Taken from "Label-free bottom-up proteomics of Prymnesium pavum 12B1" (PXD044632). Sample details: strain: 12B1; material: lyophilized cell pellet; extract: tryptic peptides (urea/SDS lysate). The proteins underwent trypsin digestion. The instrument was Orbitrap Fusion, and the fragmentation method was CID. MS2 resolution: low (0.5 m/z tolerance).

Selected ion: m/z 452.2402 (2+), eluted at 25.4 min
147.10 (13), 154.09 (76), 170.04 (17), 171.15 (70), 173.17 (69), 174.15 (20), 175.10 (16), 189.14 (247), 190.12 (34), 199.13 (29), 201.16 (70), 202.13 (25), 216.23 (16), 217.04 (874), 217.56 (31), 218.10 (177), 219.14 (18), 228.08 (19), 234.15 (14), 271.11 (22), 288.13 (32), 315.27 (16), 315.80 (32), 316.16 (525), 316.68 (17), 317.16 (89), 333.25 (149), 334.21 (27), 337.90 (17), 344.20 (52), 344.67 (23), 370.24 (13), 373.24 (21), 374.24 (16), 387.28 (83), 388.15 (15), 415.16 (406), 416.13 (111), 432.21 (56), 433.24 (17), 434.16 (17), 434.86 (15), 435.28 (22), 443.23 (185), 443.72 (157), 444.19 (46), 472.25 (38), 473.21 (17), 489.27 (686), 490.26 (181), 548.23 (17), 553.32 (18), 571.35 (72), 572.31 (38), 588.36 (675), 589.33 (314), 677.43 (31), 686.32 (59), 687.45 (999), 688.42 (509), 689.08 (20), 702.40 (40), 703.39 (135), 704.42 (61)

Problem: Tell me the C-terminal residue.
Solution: Lysine (K).

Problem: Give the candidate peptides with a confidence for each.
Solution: (ac)-GTLTGDVAK (very likely); (ac)-GTLTGVDAK (long shot)
These differ by one swap of neighbours.

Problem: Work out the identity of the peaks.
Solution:
173.17: a2
217.04: y4^2
218.10: y2
317.16: y3
387.28: a4
415.16: b4
416.13: b4 isotope
432.21: y4
433.24: y4 isotope
443.23: prec-H2O^2
489.27: y5
490.26: y5 isotope
703.39: y7
704.42: y7 isotope